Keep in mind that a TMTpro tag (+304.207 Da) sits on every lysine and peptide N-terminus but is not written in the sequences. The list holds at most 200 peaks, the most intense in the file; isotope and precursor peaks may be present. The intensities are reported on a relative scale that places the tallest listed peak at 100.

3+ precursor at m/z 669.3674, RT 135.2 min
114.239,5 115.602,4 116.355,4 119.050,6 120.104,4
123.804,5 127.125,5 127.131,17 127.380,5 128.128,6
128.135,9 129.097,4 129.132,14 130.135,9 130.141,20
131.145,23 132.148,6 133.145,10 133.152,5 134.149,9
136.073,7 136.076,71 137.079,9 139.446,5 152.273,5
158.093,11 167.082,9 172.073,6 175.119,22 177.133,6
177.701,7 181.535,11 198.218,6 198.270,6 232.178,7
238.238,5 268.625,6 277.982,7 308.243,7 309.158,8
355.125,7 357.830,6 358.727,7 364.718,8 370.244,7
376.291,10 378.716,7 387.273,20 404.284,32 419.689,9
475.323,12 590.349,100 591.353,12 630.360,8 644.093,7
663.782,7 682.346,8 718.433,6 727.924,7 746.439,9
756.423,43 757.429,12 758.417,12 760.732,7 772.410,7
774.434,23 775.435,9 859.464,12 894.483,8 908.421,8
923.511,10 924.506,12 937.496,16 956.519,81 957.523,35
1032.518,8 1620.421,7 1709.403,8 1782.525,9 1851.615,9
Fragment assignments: [(175.119, "y1"), (387.273, "y3"), (630.360, "y5"), (758.417, "y6"), (859.464, "y7"), (956.519, "y8"), (404.284, "b1"), (475.323, "b2"), (590.349, "b3"), (774.434, "b5"), (937.496, "b6"), (158.093, "y1-NH3"), (370.244, "y3-NH3"), (756.423, "b5-H2O"), (376.291, "a1"), (746.439, "a5"), (136.076, "immonium Y"), (127.125, "reporter"), (127.131, "reporter"), (128.128, "reporter"), (128.135, "reporter"), (129.132, "reporter"), (130.135, "reporter"), (130.141, "reporter"), (131.145, "reporter"), (132.148, "reporter"), (133.145, "reporter"), (133.152, "reporter"), (134.149, "reporter"), (137.079, "immonium Y 13C"), (591.353, "b3 13C"), (757.429, "b5-H2O 13C"), (775.435, "b5 13C"), (957.523, "y8 13C")]
Proposed peptides:
#1 VADPSYLPTQQDVLR - 99%
Formula: C83[13C]7H145N21[15N]2O28
Error: -0.1 ppm
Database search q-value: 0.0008
Source protein: Guanine nucleotide-binding protein G(q) subunit alpha (Gnaq, P21279)
Residues: 167-181
Residues the ladder does not order: P4-S5, Q11-D12, V13-L14

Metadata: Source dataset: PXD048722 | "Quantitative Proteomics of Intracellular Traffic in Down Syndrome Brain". Taxonomy: Mus musculus. Conditions of this sample: strain: Ts65Dn x B6C3F1 offspring; material: cerebral cortex synaptic fraction; extract: Triton-insoluble synaptic fraction. Proteins were subjected to digestion with trypsin. Acquisition was done on Orbitrap Fusion.